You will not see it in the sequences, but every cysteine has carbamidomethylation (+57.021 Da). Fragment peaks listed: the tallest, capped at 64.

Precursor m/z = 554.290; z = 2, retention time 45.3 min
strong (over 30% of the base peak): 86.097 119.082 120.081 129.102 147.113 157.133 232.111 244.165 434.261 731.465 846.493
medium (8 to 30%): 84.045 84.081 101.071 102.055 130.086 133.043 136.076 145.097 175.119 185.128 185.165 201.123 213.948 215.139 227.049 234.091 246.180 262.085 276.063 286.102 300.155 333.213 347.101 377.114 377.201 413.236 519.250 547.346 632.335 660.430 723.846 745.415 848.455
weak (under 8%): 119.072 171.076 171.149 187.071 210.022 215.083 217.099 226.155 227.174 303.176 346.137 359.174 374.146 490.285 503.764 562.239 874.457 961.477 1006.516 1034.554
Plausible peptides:
1) TCDALLTSVK, 99%
Mods: only the fixed ones | Formula: C46H82N12O17S | Explained intensity: 48% | Bonds covered: 9 of 9 | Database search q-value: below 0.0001 | Species: Dreissena polymorpha | Observed mass: 1106.565 Da
Peak identities:
imm K-NH3	84.08
imm L/I	86.10
y1-H2O	129.10
y1-NH3	130.09
imm C(cam)	133.04
y1	147.11
a2	234.09
y2	246.18
b2	262.09
internal DAL	300.16
y3	333.21
internal CDA	347.10
b3	377.11
internal DALL	413.24
y4	434.26
y9++	503.76
y5	547.35
y6	660.43
y7	731.47
y8	846.49
y9	1006.52
Probable co-eluting peptide: CVNMIITEK/2 at m/z 554.28, with b3 374.15, y3 377.20, y4 490.29, y7 848.46

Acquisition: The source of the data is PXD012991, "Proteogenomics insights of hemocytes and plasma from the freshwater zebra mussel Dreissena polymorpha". Source organism: Dreissena polymorpha. Enzyme used for proteolysis: trypsin. The instrument was Q Exactive.